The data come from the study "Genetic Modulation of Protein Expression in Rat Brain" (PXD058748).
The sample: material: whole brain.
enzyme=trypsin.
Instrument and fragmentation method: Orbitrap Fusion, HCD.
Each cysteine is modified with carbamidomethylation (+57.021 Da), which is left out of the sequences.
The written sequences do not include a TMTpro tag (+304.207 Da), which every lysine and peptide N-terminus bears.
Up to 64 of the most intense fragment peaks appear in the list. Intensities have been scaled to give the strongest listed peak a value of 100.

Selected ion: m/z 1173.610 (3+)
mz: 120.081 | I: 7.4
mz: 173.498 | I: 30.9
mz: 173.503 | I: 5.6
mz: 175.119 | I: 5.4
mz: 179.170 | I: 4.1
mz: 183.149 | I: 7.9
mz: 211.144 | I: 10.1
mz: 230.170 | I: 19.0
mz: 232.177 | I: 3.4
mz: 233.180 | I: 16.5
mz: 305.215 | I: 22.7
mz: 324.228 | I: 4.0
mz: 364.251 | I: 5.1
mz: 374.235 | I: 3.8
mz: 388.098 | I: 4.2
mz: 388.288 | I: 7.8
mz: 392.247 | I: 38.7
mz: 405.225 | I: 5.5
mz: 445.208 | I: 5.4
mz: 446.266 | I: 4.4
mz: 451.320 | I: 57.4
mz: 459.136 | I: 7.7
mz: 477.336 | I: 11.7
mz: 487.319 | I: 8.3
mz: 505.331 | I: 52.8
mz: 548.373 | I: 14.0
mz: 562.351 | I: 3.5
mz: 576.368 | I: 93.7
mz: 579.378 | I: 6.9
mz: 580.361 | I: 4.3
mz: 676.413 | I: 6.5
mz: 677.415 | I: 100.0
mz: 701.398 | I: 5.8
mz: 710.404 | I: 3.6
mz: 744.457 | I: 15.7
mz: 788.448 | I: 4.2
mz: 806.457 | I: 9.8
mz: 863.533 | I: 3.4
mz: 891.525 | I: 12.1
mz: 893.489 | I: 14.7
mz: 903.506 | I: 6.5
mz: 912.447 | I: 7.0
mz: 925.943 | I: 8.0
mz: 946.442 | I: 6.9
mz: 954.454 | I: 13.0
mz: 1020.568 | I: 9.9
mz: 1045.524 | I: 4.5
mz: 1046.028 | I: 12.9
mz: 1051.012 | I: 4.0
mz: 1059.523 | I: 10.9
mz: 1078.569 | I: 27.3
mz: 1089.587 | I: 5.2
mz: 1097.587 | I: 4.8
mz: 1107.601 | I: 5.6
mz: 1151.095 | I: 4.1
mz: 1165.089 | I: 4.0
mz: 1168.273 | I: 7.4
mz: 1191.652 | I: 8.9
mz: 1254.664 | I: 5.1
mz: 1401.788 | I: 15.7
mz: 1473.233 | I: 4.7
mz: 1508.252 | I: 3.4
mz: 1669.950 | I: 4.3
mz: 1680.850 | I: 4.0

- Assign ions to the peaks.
  451.320	y1
580.361	y2
677.415	y3
806.457	y4
893.489	y5
1078.569	y7
1191.652	y8
1401.788	y10
701.398	y10^2
903.506	y14^2
392.247	b1
505.331	b2
576.368	b3
744.457	b5
891.525	b6
1020.568	b7
1107.601	b8
1254.664	b9
925.943	b14^2
954.454	b15^2
1059.523	b17^2
562.351	y2-H2O
788.448	y4-H2O
487.319	b2-H2O
1089.587	b8-H2O
1051.012	b17-NH3^2
364.251	a1
477.336	a2
548.373	a3
863.533	a6
183.149	internal-PL-CO
211.144	internal-PL
324.228	internal-LPL
405.225	internal-HGPL
445.208	internal-PAFE
120.081	immonium F
305.215	cleaved tag

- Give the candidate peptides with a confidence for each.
  1. SLAPAFESFCQGNHGPLPLLGQSEPEK - 0.99

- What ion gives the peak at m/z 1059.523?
  What appears at m/z 1059.523 is b17^2, namely the first 17 residues (SLAPAFESFCQGNHGPL), charge 2+.

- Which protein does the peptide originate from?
  D-glutamate cyclase, mitochondrial (Dglucy, D4A9W3), residues 60 to 86.